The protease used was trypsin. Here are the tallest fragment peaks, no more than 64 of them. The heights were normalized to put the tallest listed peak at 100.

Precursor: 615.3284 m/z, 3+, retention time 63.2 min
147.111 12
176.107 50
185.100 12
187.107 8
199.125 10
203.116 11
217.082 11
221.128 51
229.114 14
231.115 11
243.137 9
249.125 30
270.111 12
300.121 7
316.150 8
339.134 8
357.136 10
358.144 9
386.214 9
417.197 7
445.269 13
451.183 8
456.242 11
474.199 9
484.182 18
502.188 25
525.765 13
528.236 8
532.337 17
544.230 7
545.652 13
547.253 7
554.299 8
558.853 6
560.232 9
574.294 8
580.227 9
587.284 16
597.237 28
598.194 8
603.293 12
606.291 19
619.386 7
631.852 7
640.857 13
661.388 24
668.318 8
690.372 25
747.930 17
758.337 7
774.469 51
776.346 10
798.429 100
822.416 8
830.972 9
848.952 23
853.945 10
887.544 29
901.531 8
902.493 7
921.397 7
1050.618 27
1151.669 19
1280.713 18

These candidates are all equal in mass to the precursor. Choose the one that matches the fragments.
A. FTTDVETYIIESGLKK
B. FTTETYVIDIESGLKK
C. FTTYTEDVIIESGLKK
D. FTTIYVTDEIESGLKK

Result: A, FTTDVETYIIESGLKK. The counts of b and y ions that match are 12 for A, 7 for B, 8 for C and 7 for D.

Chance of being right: 99%
What each peak is: 147.111 -> y1 | 217.082 -> int(TD) | 221.128 -> a2 | 231.115 -> b2-H2O | 249.125 -> b2 | 316.150 -> int(TDV) | 417.197 -> int(TTDV) | 532.337 -> y5 | 631.852 -> y11-H2O^2 | 640.857 -> y11^2 | 661.388 -> y6 | 774.469 -> y7 | 776.346 -> b7-H2O | 798.429 -> y14^2 | 848.952 -> y15^2 | 887.544 -> y8 | 1050.618 -> y9 | 1151.669 -> y10 | 1280.713 -> y11